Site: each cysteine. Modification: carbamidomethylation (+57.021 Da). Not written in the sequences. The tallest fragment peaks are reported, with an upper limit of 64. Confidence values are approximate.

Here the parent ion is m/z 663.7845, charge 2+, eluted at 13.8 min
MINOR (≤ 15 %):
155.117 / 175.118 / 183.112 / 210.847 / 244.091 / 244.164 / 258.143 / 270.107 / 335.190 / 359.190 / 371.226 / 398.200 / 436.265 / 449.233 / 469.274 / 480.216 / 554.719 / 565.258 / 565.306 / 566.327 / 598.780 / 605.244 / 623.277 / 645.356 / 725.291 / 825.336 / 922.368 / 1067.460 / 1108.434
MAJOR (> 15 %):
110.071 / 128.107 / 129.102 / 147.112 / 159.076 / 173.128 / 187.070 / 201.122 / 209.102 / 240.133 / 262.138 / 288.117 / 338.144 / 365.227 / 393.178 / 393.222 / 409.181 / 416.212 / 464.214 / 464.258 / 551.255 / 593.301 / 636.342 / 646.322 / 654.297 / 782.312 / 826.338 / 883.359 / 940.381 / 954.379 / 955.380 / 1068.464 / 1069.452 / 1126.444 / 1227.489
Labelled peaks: none
Proposed peptides: unidentified
Precursor neutral mass: 1325.554 Da

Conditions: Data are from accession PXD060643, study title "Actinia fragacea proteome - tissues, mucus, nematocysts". Biological source: Actinia fragacea. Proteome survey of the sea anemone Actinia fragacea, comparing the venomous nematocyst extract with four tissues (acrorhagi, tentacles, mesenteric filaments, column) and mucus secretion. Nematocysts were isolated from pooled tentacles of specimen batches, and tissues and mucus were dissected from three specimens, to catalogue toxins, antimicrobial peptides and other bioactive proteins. Sample details: extract: SDT buffer protein extract, trypsin digest. The proteins underwent trypsin digestion. Instrument used: Q Exactive HF.